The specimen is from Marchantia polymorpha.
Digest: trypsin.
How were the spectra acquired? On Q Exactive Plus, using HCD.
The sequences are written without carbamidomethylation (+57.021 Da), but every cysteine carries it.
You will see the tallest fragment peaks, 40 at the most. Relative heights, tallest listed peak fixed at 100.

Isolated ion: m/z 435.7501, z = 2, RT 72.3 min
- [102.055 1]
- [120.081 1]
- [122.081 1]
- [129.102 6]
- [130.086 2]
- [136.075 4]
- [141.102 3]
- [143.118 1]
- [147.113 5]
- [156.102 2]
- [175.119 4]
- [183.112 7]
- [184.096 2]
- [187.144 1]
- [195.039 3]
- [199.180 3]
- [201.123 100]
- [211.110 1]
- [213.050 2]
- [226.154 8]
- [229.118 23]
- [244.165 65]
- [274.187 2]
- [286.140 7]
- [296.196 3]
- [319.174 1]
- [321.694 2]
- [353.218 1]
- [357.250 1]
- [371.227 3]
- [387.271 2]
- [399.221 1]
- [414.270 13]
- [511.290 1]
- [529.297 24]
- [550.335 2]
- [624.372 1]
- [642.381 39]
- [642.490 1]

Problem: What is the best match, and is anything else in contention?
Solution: DLIDGLPK
Est. probability: 0.99
Not ruled out: none close

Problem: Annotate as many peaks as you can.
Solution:
129.102	y1-H2O+
130.086	y1-NH3+
147.113	y1+
201.123	a2+
211.110	b2-H2O+
226.154	y2-H2O+
229.118	b2+
244.165	y2+
286.140	internal-IDG
321.694	y6++
357.250	y3+
399.221	internal-LIDG
414.270	y4+
511.290	y5-H2O+
529.297	y5+
624.372	y6-H2O+
642.381	y6+

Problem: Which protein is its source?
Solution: Ribosomal protein L7/L12 C-terminal domain-containing protein (AXG93_1217s1330, A0A176VU76), residues 158 to 165; number of other genes with the same peptide: 1.